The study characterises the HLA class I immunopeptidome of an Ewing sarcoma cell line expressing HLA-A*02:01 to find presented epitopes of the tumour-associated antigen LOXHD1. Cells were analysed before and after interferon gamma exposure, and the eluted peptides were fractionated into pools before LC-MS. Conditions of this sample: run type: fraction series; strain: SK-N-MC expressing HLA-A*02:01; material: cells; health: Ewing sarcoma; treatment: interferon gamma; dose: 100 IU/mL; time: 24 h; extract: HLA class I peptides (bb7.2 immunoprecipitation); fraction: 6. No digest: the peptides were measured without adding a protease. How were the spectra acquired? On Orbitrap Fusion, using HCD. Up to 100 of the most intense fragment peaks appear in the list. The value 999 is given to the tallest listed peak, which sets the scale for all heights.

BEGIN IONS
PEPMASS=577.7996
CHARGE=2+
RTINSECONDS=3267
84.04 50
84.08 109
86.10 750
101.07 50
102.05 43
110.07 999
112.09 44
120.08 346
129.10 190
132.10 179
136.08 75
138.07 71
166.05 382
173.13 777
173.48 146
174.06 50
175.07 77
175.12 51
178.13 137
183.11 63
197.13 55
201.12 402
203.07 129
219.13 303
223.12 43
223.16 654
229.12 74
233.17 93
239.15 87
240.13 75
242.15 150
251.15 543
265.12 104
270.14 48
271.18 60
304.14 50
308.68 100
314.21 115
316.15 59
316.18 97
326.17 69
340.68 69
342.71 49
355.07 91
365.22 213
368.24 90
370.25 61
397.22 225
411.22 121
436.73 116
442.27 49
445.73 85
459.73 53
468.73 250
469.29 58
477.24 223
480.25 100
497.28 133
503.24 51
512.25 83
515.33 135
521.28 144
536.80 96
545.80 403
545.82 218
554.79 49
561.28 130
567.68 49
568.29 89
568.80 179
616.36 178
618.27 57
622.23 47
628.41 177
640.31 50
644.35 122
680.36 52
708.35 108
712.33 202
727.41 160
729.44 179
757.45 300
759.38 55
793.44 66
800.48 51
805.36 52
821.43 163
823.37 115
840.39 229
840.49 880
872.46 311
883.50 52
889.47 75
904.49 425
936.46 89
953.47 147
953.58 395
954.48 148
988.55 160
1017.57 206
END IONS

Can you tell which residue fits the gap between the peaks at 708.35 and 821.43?
The separation is 113.08, consistent with leucine or isoleucine (L/I) at residue mass 113.08.

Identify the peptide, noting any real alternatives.
RM[+15.9949]KEFLDSL [99%]

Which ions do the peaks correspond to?
132.10: y1, 219.13: y2, 304.14: b2, 561.28: b4, 708.35: b5, 821.43: b6, 411.22: b6++, 936.46: b7, 468.73: b7++, 512.25: b8++, 201.12: y2-H2O, 316.15: y3-H2O, 368.24: b3-CH4SO, 497.28: b4-CH4SO, 644.35: b5-CH4SO, 872.46: b7-CH4SO, 459.73: b7-H2O++, 503.24: b8-H2O++, 680.36: a5, 793.44: a6, 545.80: precursor-CH4SO++, 568.80: precursor-H2O++, 84.04: Imm-E-H2O, 84.08: Imm-K-NH3, 86.10: Imm-L/I, 102.05: Imm-E, 112.09: Imm-R-NH3, 120.08: Imm-F

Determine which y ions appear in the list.
y1 and y2.

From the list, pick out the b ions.
b2, b4, b5, b6, b7 and b8.